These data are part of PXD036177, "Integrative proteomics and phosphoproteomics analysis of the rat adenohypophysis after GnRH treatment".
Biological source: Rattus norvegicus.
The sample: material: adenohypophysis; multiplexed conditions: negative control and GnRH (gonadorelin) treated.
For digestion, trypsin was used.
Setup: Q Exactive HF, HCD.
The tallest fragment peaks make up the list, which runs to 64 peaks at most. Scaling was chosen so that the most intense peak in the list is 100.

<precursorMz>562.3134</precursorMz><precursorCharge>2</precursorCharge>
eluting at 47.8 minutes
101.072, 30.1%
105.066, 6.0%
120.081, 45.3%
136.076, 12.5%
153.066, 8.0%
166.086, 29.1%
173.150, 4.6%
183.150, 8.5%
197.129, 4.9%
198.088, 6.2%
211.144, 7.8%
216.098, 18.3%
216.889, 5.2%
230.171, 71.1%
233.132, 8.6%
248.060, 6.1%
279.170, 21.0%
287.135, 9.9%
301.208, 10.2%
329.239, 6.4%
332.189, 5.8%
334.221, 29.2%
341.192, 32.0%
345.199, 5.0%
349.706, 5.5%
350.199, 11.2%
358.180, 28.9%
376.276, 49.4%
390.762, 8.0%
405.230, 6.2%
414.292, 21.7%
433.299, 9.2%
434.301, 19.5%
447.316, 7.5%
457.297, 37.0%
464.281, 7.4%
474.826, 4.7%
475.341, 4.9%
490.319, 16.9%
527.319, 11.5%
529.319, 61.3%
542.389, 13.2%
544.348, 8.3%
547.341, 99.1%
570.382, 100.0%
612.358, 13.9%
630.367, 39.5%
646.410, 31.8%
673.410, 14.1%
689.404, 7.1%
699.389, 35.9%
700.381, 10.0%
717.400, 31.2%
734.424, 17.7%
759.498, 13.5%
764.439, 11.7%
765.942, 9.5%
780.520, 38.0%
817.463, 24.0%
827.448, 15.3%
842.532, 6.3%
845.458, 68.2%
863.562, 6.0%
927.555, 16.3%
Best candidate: [TMT6plex]-AIDTSQLF
Probability correct: 0.99
Elemental formula: C48[13C]4H83N10[15N]O16; Precursor error: -0.1 ppm; Intensity explained: 39%; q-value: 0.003; Observed mass: 1122.612 Da; Order not fixed by the main ion series: none
Peak identities: immonium Q (101.072), immonium F (120.081), y1 (166.086), intact tag (230.171), y2 (279.170), b1 (301.208), b2 (414.292), b3 (529.319), b4-18 (612.358), b4 (630.367), a5 (689.404), b5-18 (699.389), b5 (717.400), a6 (817.463), b6-18 (827.448), b6 (845.458)